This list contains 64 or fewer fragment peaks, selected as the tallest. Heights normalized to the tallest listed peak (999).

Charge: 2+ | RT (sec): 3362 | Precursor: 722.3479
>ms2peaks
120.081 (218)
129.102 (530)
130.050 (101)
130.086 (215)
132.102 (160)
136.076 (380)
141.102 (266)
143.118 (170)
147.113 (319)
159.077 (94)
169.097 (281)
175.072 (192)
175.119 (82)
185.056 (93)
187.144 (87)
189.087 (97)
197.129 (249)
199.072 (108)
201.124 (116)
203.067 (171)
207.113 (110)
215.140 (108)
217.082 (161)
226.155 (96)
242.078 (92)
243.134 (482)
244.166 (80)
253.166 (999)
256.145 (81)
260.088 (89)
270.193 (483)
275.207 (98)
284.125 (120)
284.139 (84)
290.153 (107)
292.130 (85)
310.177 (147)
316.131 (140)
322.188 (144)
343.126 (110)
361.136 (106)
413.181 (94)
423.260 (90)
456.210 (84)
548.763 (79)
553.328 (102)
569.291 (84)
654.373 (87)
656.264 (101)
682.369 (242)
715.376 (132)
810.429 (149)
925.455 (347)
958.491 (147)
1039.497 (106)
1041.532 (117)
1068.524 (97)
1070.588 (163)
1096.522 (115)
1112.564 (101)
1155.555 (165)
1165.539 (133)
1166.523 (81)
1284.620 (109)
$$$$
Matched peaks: y1 at 132.102, b2 at 270.193, b4 at 553.328, b5 at 682.369, b6 at 810.429, b7 at 925.455, b8 at 1039.497, b9 at 1096.522, b9 2+ at 548.763, y2-H2O at 243.134, b2-NH3 at 253.166, b10-H2O at 1165.539, b10-NH3 at 1166.523, a5 at 654.373, a9 at 1068.524, int. PWE at 413.181, int. PWEQD at 656.264
Call: IRPWEQDNGSEL 99%
Modified residues: none | Formula: C62H94N18O22 | Theoretical neutral mass: 1442.6790 Da | Observed mass: 1442.681 Da | Order not shown by the fragments: I1-R2, P3-W4, S10-E11

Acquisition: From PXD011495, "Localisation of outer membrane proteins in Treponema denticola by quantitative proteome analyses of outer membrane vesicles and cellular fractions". Material from Treponema denticola ATCC 35405 was analysed. The sample: strain: ATCC 35405. Digest: trypsin. The peptide ions were fragmented by HCD; the mass spectrometer was Q Exactive.